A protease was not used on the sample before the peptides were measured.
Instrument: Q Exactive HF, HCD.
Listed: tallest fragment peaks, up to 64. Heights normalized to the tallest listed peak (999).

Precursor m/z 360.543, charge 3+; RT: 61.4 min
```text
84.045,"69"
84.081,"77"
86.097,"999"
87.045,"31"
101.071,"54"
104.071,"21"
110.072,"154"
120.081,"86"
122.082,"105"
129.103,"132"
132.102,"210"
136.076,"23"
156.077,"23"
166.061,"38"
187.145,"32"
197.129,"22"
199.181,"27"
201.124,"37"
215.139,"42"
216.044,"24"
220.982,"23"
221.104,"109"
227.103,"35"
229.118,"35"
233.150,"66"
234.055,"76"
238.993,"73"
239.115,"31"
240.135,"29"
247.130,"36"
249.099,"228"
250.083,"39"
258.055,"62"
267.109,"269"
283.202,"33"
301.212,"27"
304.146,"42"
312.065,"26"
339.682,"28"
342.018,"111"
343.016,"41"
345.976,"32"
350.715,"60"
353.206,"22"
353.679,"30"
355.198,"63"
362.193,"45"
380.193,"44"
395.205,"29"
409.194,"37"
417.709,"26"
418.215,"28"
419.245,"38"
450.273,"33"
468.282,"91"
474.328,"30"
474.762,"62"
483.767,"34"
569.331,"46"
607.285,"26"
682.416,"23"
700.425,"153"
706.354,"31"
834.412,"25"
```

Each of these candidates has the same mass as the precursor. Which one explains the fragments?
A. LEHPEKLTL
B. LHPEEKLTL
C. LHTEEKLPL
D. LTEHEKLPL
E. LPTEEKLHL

A
Compare the matched b and y ions: 9 for A, 5 for B, 3 for C, 4 for D and 3 for E.

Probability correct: 99%
Annotation: 132.102 [y1+], 233.150 [y2+], 474.328 [y4+], 700.425 [y6+], 350.715 [y6++], 419.245 [y7++], 483.767 [y8++], 380.193 [b3+], 474.762 [b8++], 682.416 [y6-H2O+], 215.139 [a2+], 227.103 [int(PE)], 239.115 [int(EH-CO)], 249.099 [int(EH-H2O)], 267.109 [int(EH)], 355.198 [int(PEK)], 468.282 [int(PEKL)], 569.331 [int(PEKLT)], 84.045 [Imm-E-H2O], 84.081 [Imm-K-NH3], 86.097 [Imm-L/I], 110.072 [Imm-H]